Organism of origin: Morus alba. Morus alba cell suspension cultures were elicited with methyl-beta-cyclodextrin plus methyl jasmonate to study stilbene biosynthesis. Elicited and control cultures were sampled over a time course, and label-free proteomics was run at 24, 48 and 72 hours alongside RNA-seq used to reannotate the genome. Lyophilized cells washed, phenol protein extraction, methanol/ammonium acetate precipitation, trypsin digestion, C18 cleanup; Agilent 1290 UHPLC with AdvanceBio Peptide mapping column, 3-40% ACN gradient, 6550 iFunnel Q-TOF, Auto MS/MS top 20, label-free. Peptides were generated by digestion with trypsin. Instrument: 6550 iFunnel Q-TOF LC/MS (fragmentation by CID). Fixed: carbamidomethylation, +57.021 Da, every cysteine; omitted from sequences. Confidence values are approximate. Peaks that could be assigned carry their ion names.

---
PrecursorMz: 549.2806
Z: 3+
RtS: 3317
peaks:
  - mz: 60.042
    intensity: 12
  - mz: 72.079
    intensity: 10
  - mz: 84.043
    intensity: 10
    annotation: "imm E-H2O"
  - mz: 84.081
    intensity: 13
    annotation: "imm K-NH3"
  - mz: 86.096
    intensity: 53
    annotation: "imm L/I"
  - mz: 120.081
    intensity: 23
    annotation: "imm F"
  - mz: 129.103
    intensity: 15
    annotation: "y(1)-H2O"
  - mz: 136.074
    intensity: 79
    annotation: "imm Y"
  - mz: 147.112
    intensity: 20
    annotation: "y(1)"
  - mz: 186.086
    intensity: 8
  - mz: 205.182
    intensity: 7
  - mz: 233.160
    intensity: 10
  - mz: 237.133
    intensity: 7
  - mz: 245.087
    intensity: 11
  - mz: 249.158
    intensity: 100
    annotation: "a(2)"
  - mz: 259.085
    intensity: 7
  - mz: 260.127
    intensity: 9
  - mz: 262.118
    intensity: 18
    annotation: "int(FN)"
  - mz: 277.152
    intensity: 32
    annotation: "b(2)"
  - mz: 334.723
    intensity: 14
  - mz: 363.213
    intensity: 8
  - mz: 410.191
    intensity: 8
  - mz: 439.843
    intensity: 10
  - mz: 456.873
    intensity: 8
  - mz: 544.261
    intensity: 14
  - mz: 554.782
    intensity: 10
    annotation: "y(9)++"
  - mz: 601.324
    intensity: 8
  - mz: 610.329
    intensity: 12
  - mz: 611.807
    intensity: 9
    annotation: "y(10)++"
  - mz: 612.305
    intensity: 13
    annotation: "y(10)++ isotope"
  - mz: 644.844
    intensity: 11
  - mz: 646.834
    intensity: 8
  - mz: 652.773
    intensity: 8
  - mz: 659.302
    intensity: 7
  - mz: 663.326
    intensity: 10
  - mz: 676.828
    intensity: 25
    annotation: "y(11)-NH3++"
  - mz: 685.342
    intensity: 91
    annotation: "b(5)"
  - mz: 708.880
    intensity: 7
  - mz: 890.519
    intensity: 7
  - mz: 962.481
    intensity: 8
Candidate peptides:
* YIFNFNSNEELKK, 90%
Chemical formula: C76H112N18O23 | Bonds covered: 5 of 12 | Source protein: NADH:ubiquinone oxidoreductase intermediate-associated protein 30 domain-containing protein (L484_007120, W9RRQ8) | Residues: 108-120 | Neutral mass: 1644.820 Da | Residues whose order the peaks leave open: Y1-I2, N6-K12